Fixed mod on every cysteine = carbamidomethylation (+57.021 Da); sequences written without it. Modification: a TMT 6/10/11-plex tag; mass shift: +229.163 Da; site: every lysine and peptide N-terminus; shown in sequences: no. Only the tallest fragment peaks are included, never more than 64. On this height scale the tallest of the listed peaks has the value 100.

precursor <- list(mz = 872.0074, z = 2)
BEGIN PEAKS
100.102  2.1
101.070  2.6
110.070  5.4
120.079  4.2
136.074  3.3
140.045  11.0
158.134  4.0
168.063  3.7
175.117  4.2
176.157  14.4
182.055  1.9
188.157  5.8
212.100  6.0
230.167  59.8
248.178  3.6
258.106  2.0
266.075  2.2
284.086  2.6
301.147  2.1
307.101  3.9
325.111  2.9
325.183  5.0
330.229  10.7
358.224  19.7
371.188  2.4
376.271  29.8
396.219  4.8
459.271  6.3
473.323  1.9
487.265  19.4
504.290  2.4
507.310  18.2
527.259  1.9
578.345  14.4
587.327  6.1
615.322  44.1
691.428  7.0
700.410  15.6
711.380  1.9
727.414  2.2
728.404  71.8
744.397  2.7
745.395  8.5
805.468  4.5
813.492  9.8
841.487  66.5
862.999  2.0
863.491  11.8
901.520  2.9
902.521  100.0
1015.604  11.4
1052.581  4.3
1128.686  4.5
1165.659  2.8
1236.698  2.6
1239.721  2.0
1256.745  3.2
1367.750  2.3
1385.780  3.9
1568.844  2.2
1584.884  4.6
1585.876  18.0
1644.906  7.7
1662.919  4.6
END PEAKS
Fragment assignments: 902.521: y6 | 728.404: b4 | 841.487: b5 | 230.167: tag ion | 615.322: b3 | 376.271: y1 | 358.224: b1 | 487.265: b2 | 507.310: y2 | 700.410: a4 | 578.345: y3 | 863.491: parent-NH3++ | 1015.604: y7 | 330.229: a1 | 813.492: a5 | 691.428: y4 | 459.271: a2 | 587.327: a3 | 212.100: PN internal | 325.183: IPN internal | 396.219: PNLA internal | 805.468: y5 | 1128.686: y8 | 1052.581: b7 | 1385.780: y10 | 1256.745: y9 | 1165.659: b8 | 1236.698: b9 | 101.070: imm(Q) | 371.188: EQL internal | 862.999: parent-H2O++ | 1239.721: y9-NH3 | 258.106: EQ internal | 711.380: b4-NH3 | 527.259: PNLAM internal
Proposed sequence: QEQLIPNLAMK - 99%
Formula: C72[13C]8H137N17[15N]2O21S
Theoretical neutral mass: 1742.0166 Da
Error: -9.4 ppm
Matched intensity: 81%
Cleavages seen: 10 of 10
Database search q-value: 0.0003
Protein: E3 ubiquitin-protein ligase CHIP (NEMVEDRAFT_v1g169527, A7SE44)
Position in protein: 252-262
Taxon: Nematostella vectensis
Precursor neutral mass: 1742.000 Da

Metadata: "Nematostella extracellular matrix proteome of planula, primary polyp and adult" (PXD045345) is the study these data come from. Derived from Nematostella vectensis. Sample details: material: decellularized mesoglea (extracellular matrix). Proteins were cut into peptides with trypsin. Acquired on Q Exactive.